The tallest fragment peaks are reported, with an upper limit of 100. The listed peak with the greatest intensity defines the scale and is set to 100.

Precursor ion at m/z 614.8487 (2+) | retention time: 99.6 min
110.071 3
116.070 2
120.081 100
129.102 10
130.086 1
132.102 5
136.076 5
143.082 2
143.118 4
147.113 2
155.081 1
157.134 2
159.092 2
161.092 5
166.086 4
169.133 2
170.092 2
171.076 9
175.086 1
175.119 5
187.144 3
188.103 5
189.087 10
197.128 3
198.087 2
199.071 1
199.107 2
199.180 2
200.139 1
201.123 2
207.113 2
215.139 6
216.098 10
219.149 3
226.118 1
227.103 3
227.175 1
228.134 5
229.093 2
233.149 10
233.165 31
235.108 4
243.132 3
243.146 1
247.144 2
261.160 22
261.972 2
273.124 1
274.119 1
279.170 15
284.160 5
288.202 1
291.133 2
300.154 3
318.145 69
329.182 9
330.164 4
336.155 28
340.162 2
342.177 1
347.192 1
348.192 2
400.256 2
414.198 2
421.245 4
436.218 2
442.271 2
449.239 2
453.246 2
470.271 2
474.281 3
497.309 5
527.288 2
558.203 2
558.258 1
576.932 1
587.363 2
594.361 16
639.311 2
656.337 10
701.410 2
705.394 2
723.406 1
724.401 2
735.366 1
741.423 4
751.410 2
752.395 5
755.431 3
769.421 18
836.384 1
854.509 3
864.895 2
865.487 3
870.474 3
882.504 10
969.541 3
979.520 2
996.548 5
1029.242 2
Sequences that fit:
1) KNNLGELINTL | 99%
Modified residues: none
Formula: C53H93N15O18
Error: +0.4 ppm
Backbone bonds with an ion: 8 of 10
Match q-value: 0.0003
From protein: Triosephosphate isomerase (TPI1, Q5E956)
Position in protein: 19-29
Residues whose order the peaks leave open: K1-N2, N3-L4
Peak assignments:
132.102 y1
215.139 y2-H2O
226.118 b2-NH3
233.149 y2
243.146 b2
329.182 y3-H2O
330.164 y3-NH3
340.162 b3-NH3
347.192 y3
442.271 y4-H2O
453.246 b4-NH3
470.271 b4
527.288 b5
639.311 b6-NH3
656.337 b6
741.423 a7
751.410 b7-H2O
752.395 b7-NH3
769.421 b7
854.509 a8
882.504 b8
979.520 b9-NH3
996.548 b9

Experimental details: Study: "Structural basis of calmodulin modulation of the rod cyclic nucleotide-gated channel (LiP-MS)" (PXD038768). The sample derives from Bos taurus. Recorded for this sample: material: rod outer segment membranes. Enzyme: trypsin. Fragmentation was carried out by HCD, with Orbitrap Exploris 480 as the instrument.